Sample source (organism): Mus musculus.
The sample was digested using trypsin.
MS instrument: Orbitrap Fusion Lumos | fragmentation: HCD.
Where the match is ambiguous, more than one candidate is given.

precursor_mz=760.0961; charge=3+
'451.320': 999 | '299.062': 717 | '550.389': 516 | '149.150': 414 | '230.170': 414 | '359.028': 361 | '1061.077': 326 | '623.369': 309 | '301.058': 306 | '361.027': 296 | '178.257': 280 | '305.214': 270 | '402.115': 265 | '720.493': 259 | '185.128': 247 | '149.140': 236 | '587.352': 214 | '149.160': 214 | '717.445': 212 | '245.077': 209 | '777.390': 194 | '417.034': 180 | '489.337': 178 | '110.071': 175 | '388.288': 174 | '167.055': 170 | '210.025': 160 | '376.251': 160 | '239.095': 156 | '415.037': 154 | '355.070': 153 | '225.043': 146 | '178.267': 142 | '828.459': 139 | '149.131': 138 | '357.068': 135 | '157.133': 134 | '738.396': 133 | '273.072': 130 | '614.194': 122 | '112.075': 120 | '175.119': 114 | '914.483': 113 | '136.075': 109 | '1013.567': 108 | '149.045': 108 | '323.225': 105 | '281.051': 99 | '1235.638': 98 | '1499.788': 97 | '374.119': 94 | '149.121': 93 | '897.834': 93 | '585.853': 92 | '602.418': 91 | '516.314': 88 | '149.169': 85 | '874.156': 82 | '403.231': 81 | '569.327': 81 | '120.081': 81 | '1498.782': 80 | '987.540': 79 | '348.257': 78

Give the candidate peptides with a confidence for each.
[+304.2071]-ALLDFEDK[+304.2071]N[+0.9840]GDK[+304.2071]
Confidence: 99%

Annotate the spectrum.
451.320 y1 | 623.369 y3 | 738.396 y4 | 585.853 y5^2 | 376.251 b1 | 489.337 b2 | 602.418 b3 | 717.445 b4 | 828.459 b9^2 | 914.483 b11^2 | 348.257 a1 | 120.081 imm. F | 305.214 tag ion

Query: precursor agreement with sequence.
A theoretical m/z of 760.0964 puts the error at -0.4 ppm.